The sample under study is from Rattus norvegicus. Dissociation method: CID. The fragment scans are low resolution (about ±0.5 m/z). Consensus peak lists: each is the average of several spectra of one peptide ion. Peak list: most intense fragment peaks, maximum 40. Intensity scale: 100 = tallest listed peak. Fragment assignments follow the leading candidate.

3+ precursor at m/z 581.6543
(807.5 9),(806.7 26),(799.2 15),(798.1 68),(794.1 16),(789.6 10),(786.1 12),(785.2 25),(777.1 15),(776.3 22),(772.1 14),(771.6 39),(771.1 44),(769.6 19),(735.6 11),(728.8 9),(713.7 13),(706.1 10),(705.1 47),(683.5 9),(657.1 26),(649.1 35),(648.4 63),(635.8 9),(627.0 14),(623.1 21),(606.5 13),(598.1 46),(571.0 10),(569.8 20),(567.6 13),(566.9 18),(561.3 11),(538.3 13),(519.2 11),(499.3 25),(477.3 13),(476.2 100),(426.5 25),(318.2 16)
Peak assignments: 476.2 -> y12+++, 657.1 -> y11++, 806.7 -> y14++, 499.3 -> y4+, 785.2 -> b14++, 426.5 -> y7++, 623.1 -> b11++, 318.2 -> b3+, 713.7 -> y12++, 606.5 -> y10++, 735.6 -> b13++
Peptide: MGELTGFRPVRPQVR
Confidence in the match: high, 99%
PTMs: none
Molecular formula: C76H127N25O20S
Theoretical neutral mass: 1741.9410 Da
Intensity explained: 32%
Bonds covered: 8 of 14
Organism: Rattus norvegicus
Order not fixed by the main ion series: G2-E3, G6-R8, P9-R11, P12-Q13